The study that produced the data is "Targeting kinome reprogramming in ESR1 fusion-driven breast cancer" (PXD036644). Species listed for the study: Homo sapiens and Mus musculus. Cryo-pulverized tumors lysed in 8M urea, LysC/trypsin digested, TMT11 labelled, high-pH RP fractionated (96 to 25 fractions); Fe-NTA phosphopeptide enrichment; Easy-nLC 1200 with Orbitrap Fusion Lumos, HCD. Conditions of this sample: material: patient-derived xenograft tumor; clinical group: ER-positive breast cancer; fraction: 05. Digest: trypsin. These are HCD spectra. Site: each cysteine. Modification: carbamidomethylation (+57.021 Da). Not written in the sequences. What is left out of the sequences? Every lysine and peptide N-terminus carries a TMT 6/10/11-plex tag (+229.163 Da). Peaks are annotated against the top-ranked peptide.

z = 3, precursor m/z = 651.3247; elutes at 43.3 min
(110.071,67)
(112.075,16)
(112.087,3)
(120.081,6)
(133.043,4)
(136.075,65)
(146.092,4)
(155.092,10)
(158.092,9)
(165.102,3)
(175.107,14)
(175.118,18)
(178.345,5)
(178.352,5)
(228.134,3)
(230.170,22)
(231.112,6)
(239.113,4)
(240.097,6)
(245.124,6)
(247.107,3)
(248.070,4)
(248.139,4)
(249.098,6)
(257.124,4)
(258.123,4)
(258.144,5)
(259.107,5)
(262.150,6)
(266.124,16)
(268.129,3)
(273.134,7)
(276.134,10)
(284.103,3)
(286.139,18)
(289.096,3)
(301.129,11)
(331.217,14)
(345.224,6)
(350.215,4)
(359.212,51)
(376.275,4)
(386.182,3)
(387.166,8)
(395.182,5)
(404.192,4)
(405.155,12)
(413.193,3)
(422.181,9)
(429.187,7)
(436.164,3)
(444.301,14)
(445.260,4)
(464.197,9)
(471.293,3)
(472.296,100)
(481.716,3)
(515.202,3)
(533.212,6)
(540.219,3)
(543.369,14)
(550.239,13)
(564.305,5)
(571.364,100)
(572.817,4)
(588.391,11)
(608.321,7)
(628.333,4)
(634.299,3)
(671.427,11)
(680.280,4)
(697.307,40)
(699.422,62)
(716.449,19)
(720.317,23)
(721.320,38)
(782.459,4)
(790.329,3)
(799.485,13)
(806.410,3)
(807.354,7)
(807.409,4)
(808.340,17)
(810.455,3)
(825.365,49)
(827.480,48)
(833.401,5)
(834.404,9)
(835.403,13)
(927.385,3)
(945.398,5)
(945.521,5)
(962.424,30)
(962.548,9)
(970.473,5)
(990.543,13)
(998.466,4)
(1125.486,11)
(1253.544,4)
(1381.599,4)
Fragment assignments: immonium H 110.07; immonium R-NH3 112.09; immonium F 120.08; immonium C(cam) 133.04; immonium Y 136.08; y1-NH3+ 158.09; y1+ 175.12; int(VQ) 228.13; cleaved tag 230.17; y2-NH3+ 245.12; int(CS) 248.07; int(QF-CO) 248.14; int(QQ) 257.12; y2+ 262.15; int(HQ) 266.12; int(YH-CO) 273.13; int(QF) 276.13; int(QC) 289.10; int(YH) 301.13; a1+ 331.22; b1+ 359.21; int(QFQ) 404.19; y3-NH3+ 405.16; int(HQF) 413.19; y3+ 422.18; int(QYH) 429.19; int(FQC) 436.16; a2+ 444.30; b2+ 472.30; y7++ 481.72; y4-NH3+ 533.21; a3+ 543.37; y4+ 550.24; b7++ 564.31; b3+ 571.36; b8++ 628.33; a4+ 671.43; y5-NH3+ 680.28; y5+ 697.31; b4+ 699.42; a5+ 799.49; y6-H2O+ 807.35; y6-NH3+ 808.34; b5-NH3+ 810.46; y6+ 825.37; b5+ 827.48; y7-NH3+ 945.40; y7+ 962.42; a6+ 962.55; b6+ 990.54; y8+ 1125.49; y9+ 1253.54; y10+ 1381.60
First choice: ELVQQYHQFQCSR (confidence 99%)
Modifications: only the fixed ones
Elemental formula: C82[13C]4H131N24[15N]O25S
Calculated monoisotopic mass: 1950.9573 Da
Error: -2.6 ppm
Intensity explained: 74%
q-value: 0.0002
Taxon: Homo sapiens
Observed mass: 1950.952 Da
Stretches of unproven order: none